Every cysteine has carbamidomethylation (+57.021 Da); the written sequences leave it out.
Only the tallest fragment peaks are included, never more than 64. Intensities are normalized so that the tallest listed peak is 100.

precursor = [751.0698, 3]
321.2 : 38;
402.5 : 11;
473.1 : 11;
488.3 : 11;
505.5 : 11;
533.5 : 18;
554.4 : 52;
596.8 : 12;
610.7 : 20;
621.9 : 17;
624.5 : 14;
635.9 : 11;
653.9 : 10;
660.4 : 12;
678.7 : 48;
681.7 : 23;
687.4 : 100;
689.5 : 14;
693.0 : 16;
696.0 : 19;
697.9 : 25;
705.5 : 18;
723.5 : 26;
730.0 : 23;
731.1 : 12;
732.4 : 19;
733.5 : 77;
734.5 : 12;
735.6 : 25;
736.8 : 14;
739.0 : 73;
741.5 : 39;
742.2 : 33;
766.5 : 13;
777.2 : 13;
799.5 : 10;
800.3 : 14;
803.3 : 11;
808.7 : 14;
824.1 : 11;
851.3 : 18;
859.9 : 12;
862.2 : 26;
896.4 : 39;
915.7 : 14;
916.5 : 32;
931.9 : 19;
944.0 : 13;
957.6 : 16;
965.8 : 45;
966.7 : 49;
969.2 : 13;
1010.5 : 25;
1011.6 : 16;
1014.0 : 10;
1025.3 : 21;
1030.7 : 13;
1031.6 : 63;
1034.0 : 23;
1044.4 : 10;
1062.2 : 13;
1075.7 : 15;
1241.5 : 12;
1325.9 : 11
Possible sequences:
- AGGEASYFINPIGIQSLIVSSK	99%
Modified residues: none
Theoretical neutral mass: 2250.1896 Da
Intensity explained: 34%
Bonds covered: 13 of 21
Protein: J domain-containing protein (BN1723_016110, A0A0G4N8R3)
Protein's organism: Verticillium longisporum
Measured neutral mass: 2250.188 Da
Order not fixed by the main ion series: A1-G2, G3-E4, A5-S6, F8-I9, G13-I14, S16-L17, S20-K22
Identified fragments:
ion	m/z
y3	321.2
b6	473.1
y5	533.5
b11²⁺	554.4
y13²⁺	678.7
b14²⁺	696.0
y7	733.5
y7 isotope	734.5
y15²⁺	808.7
b17²⁺	859.9
b9	896.4
b18²⁺	916.5
y18²⁺	969.2
b10	1010.5
b10 isotope	1011.6
y10	1031.6
y20²⁺	1062.2

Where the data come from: The biological material was derived from Verticillium longisporum. Recorded for this sample: strain: Vl43; material: culture supernatant (exoproteome); medium: simulated xylem medium; time: 4 days in test medium after 4 days pre-culture. Enzyme used for proteolysis: trypsin. The fragmentation method was CID, and the measurements were made on LTQ Orbitrap Velos. Fragment masses are of low resolution, good to about 0.5 m/z.